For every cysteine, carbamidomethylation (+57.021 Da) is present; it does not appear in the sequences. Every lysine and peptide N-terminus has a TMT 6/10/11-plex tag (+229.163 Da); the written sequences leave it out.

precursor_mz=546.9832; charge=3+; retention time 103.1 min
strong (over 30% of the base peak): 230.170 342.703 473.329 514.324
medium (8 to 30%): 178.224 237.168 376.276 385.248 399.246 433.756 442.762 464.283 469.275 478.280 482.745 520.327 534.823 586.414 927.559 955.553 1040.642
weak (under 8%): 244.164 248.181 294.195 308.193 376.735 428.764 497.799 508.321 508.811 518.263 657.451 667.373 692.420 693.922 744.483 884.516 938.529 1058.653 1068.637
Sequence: RTQS[Phospho]LSALPK
Assignment confidence: 98%
Modifications: phosphorylation on S4
Formula: C63[13C]8H126N17[15N]2O22P
Calculated monoisotopic mass: 1637.9272 Da
Matched intensity: 70%
Neutral mass: 1637.928 Da
Order not fixed by the main ion series: R1-T2, S4-L5
Labelled peaks: 376.276 is y1+ +K, 473.329 is y2+ +P, 237.168 is y2++, 586.414 is y3+ +L, 657.451 is y4+ +A, 744.483 is y5+ +S, 244.164 is b2++ +RT, 308.193 is b3++ +Q, 342.703 is b4-H3PO4++, 399.246 is b5-H3PO4++, 884.516 is b6-H3PO4+, 442.762 is b6-H3PO4++, 482.745 is b6-H2O++, 955.553 is b7-H3PO4+, 478.280 is b7-H3PO4++, 518.263 is b7-H2O++, 1068.637 is b8-H3PO4+, 534.823 is b8-H3PO4++, 514.324 is precursor-H3PO4+++, 385.248 is internal-LSAL, 230.170 is tag ion

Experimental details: Sample organism: Mus musculus. Protease for the digest: trypsin. The mass spectrometer used was Orbitrap Fusion Lumos, with HCD as the fragmentation method.